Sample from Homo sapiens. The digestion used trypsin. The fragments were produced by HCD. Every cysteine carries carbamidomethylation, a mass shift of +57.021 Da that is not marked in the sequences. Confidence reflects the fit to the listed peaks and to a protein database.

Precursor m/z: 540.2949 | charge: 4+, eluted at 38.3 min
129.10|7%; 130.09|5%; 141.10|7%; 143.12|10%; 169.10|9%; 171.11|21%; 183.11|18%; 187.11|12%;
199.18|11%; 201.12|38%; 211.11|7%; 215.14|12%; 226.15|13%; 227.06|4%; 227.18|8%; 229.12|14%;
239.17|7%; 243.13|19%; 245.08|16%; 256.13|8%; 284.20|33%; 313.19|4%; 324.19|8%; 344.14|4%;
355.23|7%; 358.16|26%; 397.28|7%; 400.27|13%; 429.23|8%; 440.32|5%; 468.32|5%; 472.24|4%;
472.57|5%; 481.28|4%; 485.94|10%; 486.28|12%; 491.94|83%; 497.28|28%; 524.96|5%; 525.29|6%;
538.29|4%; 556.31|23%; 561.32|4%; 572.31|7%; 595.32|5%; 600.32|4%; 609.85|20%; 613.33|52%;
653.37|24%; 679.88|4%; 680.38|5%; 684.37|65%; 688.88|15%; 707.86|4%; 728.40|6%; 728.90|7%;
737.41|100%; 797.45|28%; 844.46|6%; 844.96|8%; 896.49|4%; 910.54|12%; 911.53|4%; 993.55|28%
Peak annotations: y3 = 400.27, y5 = 572.31, y8 = 896.49, y9 = 993.55, y9 2+ = 497.28, y10 2+ = 561.32, y11 2+ = 609.85, y12 2+ = 653.37, y13 2+ = 688.88, y14 2+ = 737.41, y14 3+ = 491.94, y15 3+ = 524.96, y16 2+ = 844.46, b2 = 229.12, y13-H2O 2+ = 679.88, y13-NH3 2+ = 680.38, y14-H2O 2+ = 728.40, y14-NH3 2+ = 728.90, b2-H2O = 211.11, b3-H2O = 324.19, a2 = 201.12, internal PA-CO = 141.10, internal LG-CO = 143.12, internal PA = 169.10, internal LG = 171.11, internal LE-CO = 215.14, internal PK = 226.15, internal EN[+0.9840]-H2O = 227.06, internal LE = 243.13, internal EN[+0.9840] = 245.08, internal PAS = 256.13, internal SPK = 313.19, internal EN[+0.9840]V = 344.14, internal LEN[+0.9840] = 358.16, y15 3+ iso1 = 525.29, y16 2+ iso1 = 844.96
Sequences that fit:
* EVLEN[+0.9840]VPASPKPPNLGDKPR (fairly high, 95%)
Modified residues: deamidation on N5; Chemical formula: C95H156N26O31; Precursor error: +3.5 ppm; Intensity explained: 61%; Cleavages seen: 12 of 19; Precursor neutral mass: 2157.150 Da; Residues whose order the peaks leave open: E1-V2, L3-E4, P13-L15, G16-D17, K18-R20